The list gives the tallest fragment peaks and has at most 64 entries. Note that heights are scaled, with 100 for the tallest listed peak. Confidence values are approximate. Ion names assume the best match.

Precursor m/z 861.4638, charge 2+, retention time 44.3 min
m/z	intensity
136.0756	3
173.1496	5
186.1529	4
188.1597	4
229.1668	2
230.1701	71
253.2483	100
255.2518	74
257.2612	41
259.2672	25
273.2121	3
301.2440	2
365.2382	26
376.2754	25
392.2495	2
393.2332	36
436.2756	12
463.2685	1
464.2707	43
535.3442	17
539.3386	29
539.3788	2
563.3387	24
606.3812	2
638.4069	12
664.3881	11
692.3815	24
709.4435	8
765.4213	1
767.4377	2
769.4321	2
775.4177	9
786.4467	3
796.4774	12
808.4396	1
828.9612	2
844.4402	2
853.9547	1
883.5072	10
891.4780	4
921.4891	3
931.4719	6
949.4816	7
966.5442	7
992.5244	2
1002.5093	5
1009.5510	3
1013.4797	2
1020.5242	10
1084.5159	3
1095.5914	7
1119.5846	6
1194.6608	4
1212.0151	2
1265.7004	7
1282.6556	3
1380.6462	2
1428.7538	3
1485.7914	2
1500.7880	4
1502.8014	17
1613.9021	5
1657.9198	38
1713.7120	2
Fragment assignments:
376.2754 y1
539.3386 y2
638.4069 y3
709.4435 y4
796.4774 y5
883.5072 y6
393.2332 b1
464.2707 b2
563.3387 b3
692.3815 b4
1013.4797 b7
1084.5159 b8
966.5442 y7-CH4SO
1095.5914 y8-CH4SO
1194.6608 y9-CH4SO
1265.7004 y10-CH4SO
775.4177 b5-CH4SO
949.4816 b7-CH4SO
1020.5242 b8-CH4SO
1119.5846 b9-CH4SO
1282.6556 b10-CH4SO
365.2382 a1
436.2756 a2
535.3442 a3
664.3881 a4
136.0756 imm(Y)
230.1701 tag ion
Best candidate: (tmt)-YAVEM(ox)SSAVYK(tmt) 99%
Modified residues: a TMT 6/10/11-plex tag on the N-terminus, oxidation on M5 and a TMT 6/10/11-plex tag on K11; Theoretical neutral mass: 1720.9112 Da; Mass error: +1.1 ppm; Cleavages seen: 10 of 10; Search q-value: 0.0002; Measured neutral mass: 1720.913 Da; Order not fixed by the main ion series: none

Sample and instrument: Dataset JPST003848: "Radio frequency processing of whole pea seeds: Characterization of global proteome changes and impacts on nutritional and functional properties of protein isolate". Sample source (organism): Lathyrus oleraceus subsp. oleraceus. Sample conditions: material: seed protein isolate. The digesting enzyme was trypsin. Acquired on Q Exactive.